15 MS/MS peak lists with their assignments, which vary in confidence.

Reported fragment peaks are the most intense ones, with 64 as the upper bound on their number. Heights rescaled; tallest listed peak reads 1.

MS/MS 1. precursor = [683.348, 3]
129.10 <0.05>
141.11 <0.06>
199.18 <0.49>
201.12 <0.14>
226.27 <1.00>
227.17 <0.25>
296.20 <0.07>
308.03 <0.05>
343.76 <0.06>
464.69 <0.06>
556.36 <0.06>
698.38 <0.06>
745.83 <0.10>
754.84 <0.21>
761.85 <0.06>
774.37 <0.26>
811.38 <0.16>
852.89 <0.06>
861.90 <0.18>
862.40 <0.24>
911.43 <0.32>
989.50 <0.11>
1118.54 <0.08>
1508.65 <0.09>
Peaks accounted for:
774.37 → y8
989.50 → y10
1118.54 → y11
1508.65 → y14
754.84 → y14^2+
811.38 → y15^2+
861.90 → y16^2+
911.43 → y17^2+
227.17 → b2
745.83 → y14-H2O^2+
852.89 → y16-H2O^2+
199.18 → a2
201.12 → int. VT
862.40 → y16^2+ 13C
Best match: LIVTIEC(cam)TESKGEGATPSR, fairly confident, 90%
Calculated monoisotopic mass: 2047.0256 Da; Backbone bonds with an ion: 7 of 18; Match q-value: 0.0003; Species: Chlamydomonas reinhardtii; Neutral mass: 2047.022 Da

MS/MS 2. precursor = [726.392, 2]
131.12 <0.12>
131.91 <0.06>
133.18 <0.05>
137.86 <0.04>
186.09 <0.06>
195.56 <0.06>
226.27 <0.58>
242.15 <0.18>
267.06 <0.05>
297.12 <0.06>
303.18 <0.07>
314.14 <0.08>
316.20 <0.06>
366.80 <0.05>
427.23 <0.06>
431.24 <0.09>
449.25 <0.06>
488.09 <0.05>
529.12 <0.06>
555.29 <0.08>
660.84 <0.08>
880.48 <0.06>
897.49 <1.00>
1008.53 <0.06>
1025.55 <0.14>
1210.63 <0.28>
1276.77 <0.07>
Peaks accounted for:
303.18 → y3
431.24 → y4
897.49 → y8
449.25 → y8^2+
1025.55 → y9
1210.63 → y11
242.15 → b2
427.23 → b4
555.29 → b5
1008.53 → y9-NH3
186.09 → int. QG
314.14 → int. QGQ
Best match: LQGQQPQQLQAGR, fairly confident, 90%
Calculated monoisotopic mass: 1450.7641 Da; Backbone bonds with an ion: 5 of 12; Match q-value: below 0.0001; Species: Chlamydomonas reinhardtii; Neutral mass: 1450.769 Da

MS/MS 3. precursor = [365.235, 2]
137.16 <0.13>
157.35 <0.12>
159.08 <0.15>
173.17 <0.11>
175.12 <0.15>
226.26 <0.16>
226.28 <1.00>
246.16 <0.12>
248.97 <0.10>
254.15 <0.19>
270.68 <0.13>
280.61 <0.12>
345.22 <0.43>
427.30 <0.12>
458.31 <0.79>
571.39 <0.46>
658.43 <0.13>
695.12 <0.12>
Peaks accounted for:
175.12 → y1
246.16 → y2
345.22 → y3
458.31 → y4
571.39 → y5
159.08 → b2
254.15 → b3-H2O
Best match: ASLLVAR, confident, 99%
Calculated monoisotopic mass: 728.4545 Da; Backbone bonds with an ion: 5 of 6; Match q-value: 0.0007; Species: Chlamydomonas reinhardtii; Neutral mass: 728.455 Da

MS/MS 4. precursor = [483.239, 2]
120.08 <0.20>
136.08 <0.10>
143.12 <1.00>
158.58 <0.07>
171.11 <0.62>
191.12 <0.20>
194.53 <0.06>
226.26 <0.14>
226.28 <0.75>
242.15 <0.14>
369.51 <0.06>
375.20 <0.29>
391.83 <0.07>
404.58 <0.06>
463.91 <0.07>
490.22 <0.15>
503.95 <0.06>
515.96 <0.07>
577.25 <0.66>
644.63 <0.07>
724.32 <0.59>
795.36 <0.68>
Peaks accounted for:
375.20 → y3
490.22 → y4
577.25 → y5
724.32 → y6
795.36 → y7
171.11 → b2
242.15 → b3
143.12 → a2
120.08 → imm. F
Best match: GLAFSDAER, confident, 99%
Calculated monoisotopic mass: 964.4614 Da; Backbone bonds with an ion: 5 of 8; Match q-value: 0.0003; Species: Chlamydomonas reinhardtii; Neutral mass: 964.463 Da

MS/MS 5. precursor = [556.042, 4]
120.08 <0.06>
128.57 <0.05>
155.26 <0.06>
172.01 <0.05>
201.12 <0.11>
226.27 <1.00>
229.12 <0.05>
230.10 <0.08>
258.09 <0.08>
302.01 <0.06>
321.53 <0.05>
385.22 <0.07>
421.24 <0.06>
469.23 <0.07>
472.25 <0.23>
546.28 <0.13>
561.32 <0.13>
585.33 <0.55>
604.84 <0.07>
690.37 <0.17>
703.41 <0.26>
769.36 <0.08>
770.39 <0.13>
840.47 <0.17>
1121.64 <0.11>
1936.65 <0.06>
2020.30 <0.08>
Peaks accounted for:
703.41 → y7
840.47 → y8
1121.64 → y11
561.32 → y11^2+
604.84 → y12^2+
690.37 → y15^2+
770.39 → y16^2+
546.28 → y17^3+
385.22 → b3
472.25 → b4
585.33 → b5
201.12 → int. SL
229.12 → int. LD
230.10 → int. PC(cam)-CO
258.09 → int. PC(cam)
Best match: RLDSLPC(cam)GGGSPLAHGLSTAVR, fairly confident, 90%
Calculated monoisotopic mass: 2220.1433 Da; Backbone bonds with an ion: 9 of 21; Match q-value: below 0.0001; Species: Chlamydomonas reinhardtii; Neutral mass: 2220.139 Da

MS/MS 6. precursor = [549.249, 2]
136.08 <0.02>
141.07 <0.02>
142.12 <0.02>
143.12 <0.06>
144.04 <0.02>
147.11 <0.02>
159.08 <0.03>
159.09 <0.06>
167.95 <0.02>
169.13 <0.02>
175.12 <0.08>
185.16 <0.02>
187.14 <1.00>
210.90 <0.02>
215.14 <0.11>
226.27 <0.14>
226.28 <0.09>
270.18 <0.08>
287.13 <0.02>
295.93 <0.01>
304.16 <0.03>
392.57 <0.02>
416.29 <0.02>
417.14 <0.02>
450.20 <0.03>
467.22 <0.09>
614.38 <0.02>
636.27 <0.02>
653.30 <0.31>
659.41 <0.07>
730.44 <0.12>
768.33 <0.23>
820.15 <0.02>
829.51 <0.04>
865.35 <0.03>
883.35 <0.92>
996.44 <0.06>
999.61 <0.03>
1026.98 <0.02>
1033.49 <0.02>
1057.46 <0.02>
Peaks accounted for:
175.12 → y1
304.16 → y2
467.22 → y3
653.30 → y4
768.33 → y5
883.35 → y6
996.44 → y7
215.14 → b2
287.13 → y2-NH3
450.20 → y3-NH3
636.27 → y4-NH3
865.35 → y6-H2O
187.14 → a2
417.14 → int. DDW
136.08 → imm. Y
159.09 → imm. W
Best match: TLDDWYER, confident, 99%
Calculated monoisotopic mass: 1096.4825 Da; Backbone bonds with an ion: 7 of 7; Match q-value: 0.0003; Species: Chlamydomonas reinhardtii; Neutral mass: 1096.483 Da

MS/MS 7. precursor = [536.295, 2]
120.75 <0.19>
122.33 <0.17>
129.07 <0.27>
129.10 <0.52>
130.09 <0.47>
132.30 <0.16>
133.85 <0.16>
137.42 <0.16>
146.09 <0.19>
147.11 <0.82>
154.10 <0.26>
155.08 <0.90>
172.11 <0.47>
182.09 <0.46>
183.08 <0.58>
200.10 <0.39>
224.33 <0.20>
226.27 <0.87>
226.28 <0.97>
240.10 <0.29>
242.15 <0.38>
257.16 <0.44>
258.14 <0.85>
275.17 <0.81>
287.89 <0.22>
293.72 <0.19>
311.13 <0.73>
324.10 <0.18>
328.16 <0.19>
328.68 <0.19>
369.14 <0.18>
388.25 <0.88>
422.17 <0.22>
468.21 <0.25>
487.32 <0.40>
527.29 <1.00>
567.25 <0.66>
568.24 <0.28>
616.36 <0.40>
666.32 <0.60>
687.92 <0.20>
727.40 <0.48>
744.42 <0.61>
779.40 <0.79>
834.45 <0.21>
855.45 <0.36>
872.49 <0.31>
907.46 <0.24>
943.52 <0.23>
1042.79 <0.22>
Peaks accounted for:
147.11 → y1
275.17 → y2
388.25 → y3
487.32 → y4
616.36 → y5
744.42 → y6
872.49 → y7
943.52 → y8
200.10 → b2
328.16 → b3
129.10 → y1-H2O
130.09 → y1-NH3
257.16 → y2-H2O
258.14 → y2-NH3
727.40 → y6-NH3
855.45 → y7-NH3
182.09 → b2-H2O
183.08 → b2-NH3
311.13 → b3-NH3
567.25 → b5-H2O
568.24 → b5-NH3
666.32 → b6-H2O
779.40 → b7-H2O
907.46 → b8-H2O
172.11 → a2
527.29 → prec-H2O^2+
242.15 → int. LQ
Best match: QAQQEVLQK, confident, 99%
Calculated monoisotopic mass: 1070.5720 Da; Backbone bonds with an ion: 8 of 8; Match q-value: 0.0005; Species: Chlamydomonas reinhardtii; Neutral mass: 1070.575 Da

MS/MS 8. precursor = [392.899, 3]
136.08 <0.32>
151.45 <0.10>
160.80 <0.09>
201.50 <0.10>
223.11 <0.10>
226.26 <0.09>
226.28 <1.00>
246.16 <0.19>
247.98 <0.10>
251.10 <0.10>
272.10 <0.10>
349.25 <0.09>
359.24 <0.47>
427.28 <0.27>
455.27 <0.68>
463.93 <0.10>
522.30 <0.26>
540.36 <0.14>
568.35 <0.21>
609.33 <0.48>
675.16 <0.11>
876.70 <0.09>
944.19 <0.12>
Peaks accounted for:
246.16 → y2
359.24 → y3
522.30 → y4
609.33 → y5
455.27 → b5
568.35 → b6
427.28 → a5
540.36 → a6
223.11 → int. SY-CO
251.10 → int. SY
136.08 → imm. Y
Best match: RLGGALSYLAR, confident, 99%
Calculated monoisotopic mass: 1175.6775 Da; Backbone bonds with an ion: 5 of 10; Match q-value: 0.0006; Species: Chlamydomonas reinhardtii; Neutral mass: 1175.675 Da

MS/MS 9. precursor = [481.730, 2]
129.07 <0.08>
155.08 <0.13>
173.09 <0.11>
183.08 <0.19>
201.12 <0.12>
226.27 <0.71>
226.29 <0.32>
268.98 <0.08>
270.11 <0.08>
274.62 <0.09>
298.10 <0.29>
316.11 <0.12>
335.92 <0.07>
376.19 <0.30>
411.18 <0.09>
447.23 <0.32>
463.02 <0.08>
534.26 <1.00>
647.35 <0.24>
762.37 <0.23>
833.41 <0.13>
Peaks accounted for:
376.19 → y4
447.23 → y5
534.26 → y6
647.35 → y7
762.37 → y8
833.41 → y9
316.11 → b3
183.08 → b2-H2O
298.10 → b3-H2O
411.18 → b4-H2O
173.09 → a2
201.12 → int. LS
Best match: EADLSASGGR, confident, 99%
Calculated monoisotopic mass: 961.4465 Da; Backbone bonds with an ion: 6 of 9; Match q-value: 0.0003; Species: Chlamydomonas reinhardtii; Neutral mass: 961.445 Da

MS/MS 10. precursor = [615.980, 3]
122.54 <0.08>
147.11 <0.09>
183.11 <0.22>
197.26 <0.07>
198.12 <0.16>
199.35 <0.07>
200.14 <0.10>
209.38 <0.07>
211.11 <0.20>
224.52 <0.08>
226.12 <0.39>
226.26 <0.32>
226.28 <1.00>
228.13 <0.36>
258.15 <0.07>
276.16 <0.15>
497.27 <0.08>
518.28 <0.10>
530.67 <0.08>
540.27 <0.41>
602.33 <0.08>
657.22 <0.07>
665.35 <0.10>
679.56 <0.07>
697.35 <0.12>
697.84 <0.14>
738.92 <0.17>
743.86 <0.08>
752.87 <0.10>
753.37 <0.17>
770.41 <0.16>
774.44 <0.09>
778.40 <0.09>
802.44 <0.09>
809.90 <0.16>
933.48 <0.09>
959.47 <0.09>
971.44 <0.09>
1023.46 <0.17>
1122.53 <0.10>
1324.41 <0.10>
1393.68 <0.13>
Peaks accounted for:
147.11 → y1
276.16 → y2
518.28 → y4
1023.46 → y8
1122.53 → y9
1393.68 → y12
697.35 → y12^2+
809.90 → y14^2+
540.27 → y14^3+
228.13 → b2
258.15 → y2-H2O
959.47 → y8-CH4SO
665.35 → y12-CH4SO^2+
752.87 → y13-NH3^2+
211.11 → b2-NH3
200.14 → a2
497.27 → int. PQTGL
753.37 → y13-NH3^2+ 13C
Best match: LNPQTGLVDM(ox)DKLEEK, fairly confident, 90%
Calculated monoisotopic mass: 1844.9190 Da; Backbone bonds with an ion: 7 of 15; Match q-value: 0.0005; Species: Chlamydomonas reinhardtii; Neutral mass: 1844.918 Da

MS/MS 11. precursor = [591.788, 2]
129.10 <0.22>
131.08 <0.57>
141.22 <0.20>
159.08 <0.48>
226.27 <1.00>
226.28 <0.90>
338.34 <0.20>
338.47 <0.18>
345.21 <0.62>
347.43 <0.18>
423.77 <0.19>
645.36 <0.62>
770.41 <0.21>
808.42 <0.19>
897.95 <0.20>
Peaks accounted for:
345.21 → y3
645.36 → y7
808.42 → y8
159.08 → b2
129.10 → y1-H2O
131.08 → a2
Best match: SAESYGAATPTK, fairly confident, 90%
Calculated monoisotopic mass: 1181.5564 Da; Backbone bonds with an ion: 4 of 11; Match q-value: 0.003; Neutral mass: 1181.561 Da

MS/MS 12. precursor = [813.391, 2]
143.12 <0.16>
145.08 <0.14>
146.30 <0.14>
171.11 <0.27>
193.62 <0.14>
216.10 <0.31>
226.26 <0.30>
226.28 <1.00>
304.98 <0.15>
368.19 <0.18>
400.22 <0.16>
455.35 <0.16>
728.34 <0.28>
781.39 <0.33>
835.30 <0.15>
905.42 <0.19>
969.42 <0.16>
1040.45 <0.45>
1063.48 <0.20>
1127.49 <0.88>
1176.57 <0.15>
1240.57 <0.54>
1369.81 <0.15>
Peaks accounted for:
969.42 → y8
1040.45 → y9
1127.49 → y10
1240.57 → y11
728.34 → y13^2+
171.11 → b2
905.42 → y8-CH4SO
1176.57 → y11-CH4SO
368.19 → b4-H2O
143.12 → a2
781.39 → prec-CH4SO^2+
216.10 → int. SQ
400.22 → int. ASQL
Best match: VASQLSASDKESM(ox)EK, fairly confident, 90%
Calculated monoisotopic mass: 1624.7614 Da; Backbone bonds with an ion: 5 of 14; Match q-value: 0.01; Neutral mass: 1624.767 Da

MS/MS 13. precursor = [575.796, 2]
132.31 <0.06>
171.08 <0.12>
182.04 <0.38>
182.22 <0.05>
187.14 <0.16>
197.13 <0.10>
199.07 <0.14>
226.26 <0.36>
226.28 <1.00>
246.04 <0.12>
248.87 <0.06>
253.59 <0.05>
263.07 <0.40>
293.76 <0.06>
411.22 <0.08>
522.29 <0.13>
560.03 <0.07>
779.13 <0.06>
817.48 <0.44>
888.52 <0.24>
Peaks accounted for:
522.29 → y4
817.48 → y7
888.52 → y8
263.07 → b2
199.07 → b2-CH4SO
411.22 → int. PVVD
Best match: DM(ox)APVVDFLK, fairly confident, 90%
Calculated monoisotopic mass: 1149.5740 Da; Backbone bonds with an ion: 3 of 9; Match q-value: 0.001; Species: Chlamydomonas reinhardtii; Neutral mass: 1149.577 Da

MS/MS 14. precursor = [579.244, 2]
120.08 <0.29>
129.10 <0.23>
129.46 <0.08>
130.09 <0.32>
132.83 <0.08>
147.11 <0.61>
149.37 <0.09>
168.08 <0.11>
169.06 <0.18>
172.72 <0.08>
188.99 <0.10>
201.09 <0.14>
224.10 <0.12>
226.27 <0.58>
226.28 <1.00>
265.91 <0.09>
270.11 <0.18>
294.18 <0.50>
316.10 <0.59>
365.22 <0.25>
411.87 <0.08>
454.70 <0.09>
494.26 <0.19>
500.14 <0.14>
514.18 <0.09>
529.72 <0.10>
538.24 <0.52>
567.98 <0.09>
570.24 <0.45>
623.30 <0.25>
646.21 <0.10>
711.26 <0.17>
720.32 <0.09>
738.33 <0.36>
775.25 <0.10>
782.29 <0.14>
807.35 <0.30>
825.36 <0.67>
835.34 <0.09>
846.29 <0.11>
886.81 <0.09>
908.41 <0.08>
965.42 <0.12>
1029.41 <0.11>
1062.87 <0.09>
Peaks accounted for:
147.11 → y1
294.18 → y2
365.22 → y3
494.26 → y4
623.30 → y5
738.33 → y6
825.36 → y7
1029.41 → y9
129.10 → y1-H2O
130.09 → y1-NH3
720.32 → y6-H2O
807.35 → y7-H2O
965.42 → y9-CH4SO
168.08 → b2-H2O
169.06 → b2-NH3
316.10 → b3-NH3
646.21 → b6-H2O
775.25 → b7-H2O
846.29 → b8-H2O
570.24 → prec-H2O^2+
201.09 → int. EA
120.08 → imm. F
Best match: QGM(ox)SDEEAFK, confident, 99%
Calculated monoisotopic mass: 1156.4707 Da; Backbone bonds with an ion: 8 of 9; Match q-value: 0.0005; Species: Chlamydomonas reinhardtii; Neutral mass: 1156.473 Da

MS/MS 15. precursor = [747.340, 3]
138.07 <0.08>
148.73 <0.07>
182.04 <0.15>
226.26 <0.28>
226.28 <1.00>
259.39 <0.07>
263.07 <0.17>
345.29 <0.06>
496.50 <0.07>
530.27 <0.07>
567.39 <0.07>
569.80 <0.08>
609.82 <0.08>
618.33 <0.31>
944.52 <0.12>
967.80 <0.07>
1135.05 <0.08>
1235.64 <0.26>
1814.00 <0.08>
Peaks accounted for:
944.52 → y9
569.80 → y11^2+
1235.64 → y12
618.33 → y12^2+
263.07 → b2
609.82 → y12-NH3^2+
Best match: DM(ox)YDFM(ox)AVPGHGAQSLVVDR, tentative, 60%
Neutral mass: 2238.998 Da

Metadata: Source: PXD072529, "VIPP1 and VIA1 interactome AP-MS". The study's record names Synechocystis sp. PCC 6803 and Chlamydomonas reinhardtii. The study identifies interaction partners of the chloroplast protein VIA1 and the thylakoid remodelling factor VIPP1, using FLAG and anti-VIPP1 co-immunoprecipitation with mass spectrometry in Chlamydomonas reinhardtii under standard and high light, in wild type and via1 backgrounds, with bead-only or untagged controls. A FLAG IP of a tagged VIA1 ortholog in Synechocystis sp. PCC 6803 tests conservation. Experimental condition: extract: co-immunoprecipitation eluate, in-gel trypsin digest. Digestion enzyme: trypsin. Peptides were fragmented with HCD.